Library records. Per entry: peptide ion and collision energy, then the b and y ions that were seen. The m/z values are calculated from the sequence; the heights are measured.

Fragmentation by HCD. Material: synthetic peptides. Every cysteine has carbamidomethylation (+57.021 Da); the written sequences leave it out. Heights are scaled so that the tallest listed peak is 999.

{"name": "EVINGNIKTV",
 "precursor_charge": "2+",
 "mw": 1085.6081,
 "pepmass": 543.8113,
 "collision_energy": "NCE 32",
 "msms": {"118.086": [184, "y1"],"219.134": [490, "y2"],"229.118": [932, "b2"],"342.202": [86, "b3"],"347.229": [709, "y3"],"373.214": [20, "y7++"],"429.756": [75, "y8++"],"456.245": [18, "b4"],"460.313": [143, "y4"],"485.272": [28, "b9++"],"574.356": [81, "y5"],"627.310": [51, "b6"],"631.377": [475, "y6"],"740.394": [51, "b7"],"745.420": [999, "y7"],"858.504": [691, "y8"],"868.489": [14, "b8"],"957.573": [26, "y9"],"969.536": [38, "b9"]}}

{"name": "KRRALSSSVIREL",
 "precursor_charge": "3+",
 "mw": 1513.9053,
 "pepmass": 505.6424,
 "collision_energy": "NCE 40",
 "msms": {"132.102": [999, "y1"],"221.156": [157, "b3++"],"256.674": [82, "b4++"],"313.216": [88, "b5++"],"356.732": [80, "b6++"],"417.246": [519, "y3"],"443.764": [219, "b8++"],"493.299": [907, "b9++"],"530.330": [926, "y4"],"549.841": [501, "b10++"],"615.862": [119, "y11++"],"629.398": [465, "y5"],"716.430": [612, "y6"],"803.462": [425, "y7"],"890.494": [376, "y8"],"1003.578": [49, "y9"],"1074.615": [53, "y10"]}}

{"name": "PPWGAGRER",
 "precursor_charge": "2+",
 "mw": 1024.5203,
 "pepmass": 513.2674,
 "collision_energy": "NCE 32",
 "msms": {"175.119": [328, "y1"],"195.113": [39, "b2"],"304.162": [23, "y2"],"381.192": [24, "b3"],"416.215": [138, "y7++"],"438.214": [17, "b4"],"464.741": [999, "y8++"],"509.251": [14, "b5"],"517.284": [22, "y4"],"588.321": [18, "y5"],"645.343": [94, "y6"],"722.373": [31, "b7"],"831.422": [81, "y7"],"851.416": [110, "b8"],"928.475": [64, "y8"]}}

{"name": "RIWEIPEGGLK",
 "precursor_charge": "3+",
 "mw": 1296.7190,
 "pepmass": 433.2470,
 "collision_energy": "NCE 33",
 "msms": {"147.113": [146, "y1"],"260.197": [36, "y2"],"270.192": [46, "b2"],"300.671": [209, "y6++"],"317.218": [26, "y3"],"374.240": [170, "y4"],"456.272": [130, "b3"],"503.282": [137, "y5"],"585.314": [999, "b4"],"600.335": [648, "y6"],"698.398": [91, "b5"]}}

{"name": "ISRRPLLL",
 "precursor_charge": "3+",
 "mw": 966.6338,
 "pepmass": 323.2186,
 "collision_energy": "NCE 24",
 "msms": {"132.102": [210, "y1"],"201.123": [2, "b2"],"245.186": [12, "y2"],"257.166": [10, "b4++"],"305.693": [18, "b5++"],"357.224": [2, "b3"],"362.235": [723, "b6++"],"384.266": [4, "y6++"],"418.777": [999, "b7++"],"427.782": [229, "y7++"],"513.326": [5, "b4"],"610.378": [2, "b5"],"723.462": [13, "b6"]}}

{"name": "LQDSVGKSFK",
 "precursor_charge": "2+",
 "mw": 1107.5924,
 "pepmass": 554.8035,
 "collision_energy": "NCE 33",
 "msms": {"147.113": [136, "y1"],"242.150": [340, "b2"],"294.181": [69, "y2"],"333.203": [12, "y6++"],"357.177": [103, "b3"],"376.719": [27, "y7++"],"381.213": [196, "y3"],"434.232": [22, "y8++"],"444.209": [32, "b4"],"498.261": [137, "y9++"],"509.308": [71, "y4"],"543.277": [8, "b5"],"566.330": [395, "y5"],"665.398": [148, "y6"],"728.394": [7, "b7"],"752.430": [326, "y7"],"815.426": [16, "b8"],"867.457": [999, "y8"],"962.494": [13, "b9"],"995.516": [99, "y9"]}}

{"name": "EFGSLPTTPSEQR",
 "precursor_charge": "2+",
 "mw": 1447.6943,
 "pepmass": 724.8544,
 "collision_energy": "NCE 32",
 "msms": {"175.119": [43, "y1"],"303.178": [56, "y2"],"458.230": [65, "y8++"],"616.305": [174, "y5"],"717.353": [87, "y6"],"818.400": [67, "y7"],"915.453": [999, "y8"],"1028.537": [74, "y9"],"1172.591": [80, "y11"]}}

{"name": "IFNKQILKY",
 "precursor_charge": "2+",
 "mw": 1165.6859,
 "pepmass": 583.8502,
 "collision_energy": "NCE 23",
 "msms": {"182.081": [999, "y1"],"261.160": [210, "b2"],"310.176": [294, "y2"],"375.203": [92, "b3"],"493.313": [251, "b8++"],"527.308": [99, "y8++"],"744.440": [149, "b6"],"857.524": [453, "b7"]}}